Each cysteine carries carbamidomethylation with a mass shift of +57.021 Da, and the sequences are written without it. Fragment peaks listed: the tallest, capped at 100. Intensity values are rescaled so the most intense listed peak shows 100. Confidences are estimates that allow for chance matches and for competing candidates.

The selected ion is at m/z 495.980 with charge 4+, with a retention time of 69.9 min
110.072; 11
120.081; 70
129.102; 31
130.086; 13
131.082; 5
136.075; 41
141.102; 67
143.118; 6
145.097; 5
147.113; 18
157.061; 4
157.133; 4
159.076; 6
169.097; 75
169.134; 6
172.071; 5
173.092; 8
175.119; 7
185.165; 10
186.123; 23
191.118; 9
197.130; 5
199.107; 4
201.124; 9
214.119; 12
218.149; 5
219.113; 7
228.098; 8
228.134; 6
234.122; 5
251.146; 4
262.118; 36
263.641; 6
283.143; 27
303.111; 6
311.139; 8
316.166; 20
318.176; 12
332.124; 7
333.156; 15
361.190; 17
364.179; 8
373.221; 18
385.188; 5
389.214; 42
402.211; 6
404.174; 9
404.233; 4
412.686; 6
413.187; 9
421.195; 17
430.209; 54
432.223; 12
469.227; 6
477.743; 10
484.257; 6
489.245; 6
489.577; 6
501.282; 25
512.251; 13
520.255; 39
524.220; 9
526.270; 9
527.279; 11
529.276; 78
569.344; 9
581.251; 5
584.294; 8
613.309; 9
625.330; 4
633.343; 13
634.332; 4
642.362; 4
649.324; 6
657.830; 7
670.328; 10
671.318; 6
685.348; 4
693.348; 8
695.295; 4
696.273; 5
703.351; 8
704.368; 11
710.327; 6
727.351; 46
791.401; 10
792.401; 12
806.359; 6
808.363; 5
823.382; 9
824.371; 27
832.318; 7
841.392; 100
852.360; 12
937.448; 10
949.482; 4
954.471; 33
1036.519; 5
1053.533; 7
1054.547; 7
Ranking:
  YFDSFGDLSSASAIMGNAK [very high]
Monoisotopic mass: 1979.8935 Da; Intensity explained: 24%; Cleavages seen: 11 of 18; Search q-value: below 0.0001
Fragment ions: 120.081: imm. F, 389.214: y4, 136.075: imm. Y, 520.255: y5, 129.102: y1-H2O, 283.143: a2, 147.113: y1, 130.086: y1-NH3, 633.343: y6, 704.368: y7, 791.401: y8, 201.124: y2-NH3, 311.139: b2, 832.318: b7, 303.111: int(MGN), 218.149: y2, 1036.519: y11, 949.482: y10

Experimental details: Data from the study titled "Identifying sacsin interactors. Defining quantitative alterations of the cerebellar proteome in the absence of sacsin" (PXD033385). Species in the dataset: Homo sapiens and Mus musculus. Sample details: strain: C57BL/6; material: cerebellum; genotype: Sacs knockout; extract: whole tissue lysate (8 M urea); method: Orbitrap Exploris 480. Proteolysis was carried out with trypsin. Which fragmentation method? HCD.